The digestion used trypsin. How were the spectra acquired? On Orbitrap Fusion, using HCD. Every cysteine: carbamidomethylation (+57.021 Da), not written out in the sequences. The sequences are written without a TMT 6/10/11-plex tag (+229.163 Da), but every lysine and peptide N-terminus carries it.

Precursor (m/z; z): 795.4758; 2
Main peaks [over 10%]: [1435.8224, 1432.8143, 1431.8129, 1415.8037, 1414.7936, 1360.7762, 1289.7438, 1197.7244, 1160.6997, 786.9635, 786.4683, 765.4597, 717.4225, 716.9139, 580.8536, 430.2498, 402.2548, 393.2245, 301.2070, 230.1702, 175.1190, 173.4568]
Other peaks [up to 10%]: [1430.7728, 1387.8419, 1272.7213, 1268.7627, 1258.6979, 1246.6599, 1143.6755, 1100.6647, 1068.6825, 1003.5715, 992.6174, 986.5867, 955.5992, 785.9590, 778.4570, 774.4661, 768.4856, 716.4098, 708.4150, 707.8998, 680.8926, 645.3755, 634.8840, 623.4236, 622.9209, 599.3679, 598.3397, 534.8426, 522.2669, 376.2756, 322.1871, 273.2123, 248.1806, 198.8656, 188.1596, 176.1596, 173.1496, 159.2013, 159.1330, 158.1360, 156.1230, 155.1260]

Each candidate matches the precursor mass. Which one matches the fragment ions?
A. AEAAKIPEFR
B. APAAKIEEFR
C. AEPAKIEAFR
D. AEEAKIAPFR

C, AEPAKIEAFR. Matched b and y ion counts: 12 for A, 9 for B, 20 for C and 13 for D.

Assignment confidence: near certain
Peak labels:
175.1190  y1+
322.1871  y2+
393.2245  y3+
522.2669  y4+
992.6174  y6+
1160.6997  y8+
580.8536  y8++
1289.7438  y9+
645.3755  y9++
301.2070  b1+
430.2498  b2+
598.3397  b4+
955.5992  b5+
1068.6825  b6+
534.8426  b6++
1197.7244  b7+
599.3679  b7++
1268.7627  b8+
634.8840  b8++
708.4150  b9++
1143.6755  y8-NH3+
1272.7213  y9-NH3+
273.2123  a1+
402.2548  a2+
786.4683  precursor-H2O++
786.9635  precursor-NH3++
768.4856  int PAKIE
230.1702  whole tag